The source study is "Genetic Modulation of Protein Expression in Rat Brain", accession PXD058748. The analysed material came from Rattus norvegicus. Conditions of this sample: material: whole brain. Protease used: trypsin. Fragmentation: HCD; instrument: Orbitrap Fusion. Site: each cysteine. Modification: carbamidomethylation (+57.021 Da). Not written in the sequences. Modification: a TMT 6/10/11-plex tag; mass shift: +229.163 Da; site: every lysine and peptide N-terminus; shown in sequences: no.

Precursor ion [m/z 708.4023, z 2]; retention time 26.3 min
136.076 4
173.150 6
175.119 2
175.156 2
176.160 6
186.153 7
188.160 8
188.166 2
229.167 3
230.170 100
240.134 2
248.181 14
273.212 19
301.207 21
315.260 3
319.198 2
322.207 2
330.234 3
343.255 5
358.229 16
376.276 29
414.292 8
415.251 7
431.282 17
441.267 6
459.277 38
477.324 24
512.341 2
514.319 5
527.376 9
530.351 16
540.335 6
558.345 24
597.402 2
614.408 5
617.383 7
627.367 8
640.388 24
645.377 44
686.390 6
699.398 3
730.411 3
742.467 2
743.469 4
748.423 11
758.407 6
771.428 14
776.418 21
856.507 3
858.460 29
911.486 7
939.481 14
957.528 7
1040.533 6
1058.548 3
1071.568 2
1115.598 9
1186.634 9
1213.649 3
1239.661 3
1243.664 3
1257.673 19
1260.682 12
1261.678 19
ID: AGTVSMYTK, probability 99%
PTMs: only the fixed ones | Chemical formula: C57[13C]8H108N12[15N]2O18S | Monoisotopic mass: 1414.7896 Da | Precursor error: +0.3 ppm | Share of listed intensity explained: 73% | Cleavages seen: 8 of 8 | Protein match: proton-translocating NAD(P)(+) transhydrogenase (Nnt, A0A8I6A0P0) | Protein positions: 518-526 | Taxon: Rattus norvegicus | Observed mass: 1414.790 Da | Order not shown by the fragments: none
Assignments: {"Y immonium": 136.08, "whole tag": 230.17, "a(1)": 273.21, "b(1)": 301.21, "a(2)": 330.23, "b(2)": 358.23, "y(1)": 376.28, "a(3)": 431.28, "b(3)-H2O": 441.27, "b(3)": 459.28, "y(2)": 477.32, "a(4)": 530.35, "b(4)-H2O": 540.34, "b(4)": 558.35, "a(5)": 617.38, "b(5)-H2O": 627.37, "y(3)": 640.39, "b(5)": 645.38, "precursor-H2O(2+)": 699.40, "a(6)": 748.42, "b(6)-H2O": 758.41, "y(4)": 771.43, "b(6)": 776.42, "y(5)": 858.46, "a(7)": 911.49, "b(7)": 939.48, "y(6)": 957.53, "b(8)": 1040.53, "y(8)": 1115.60}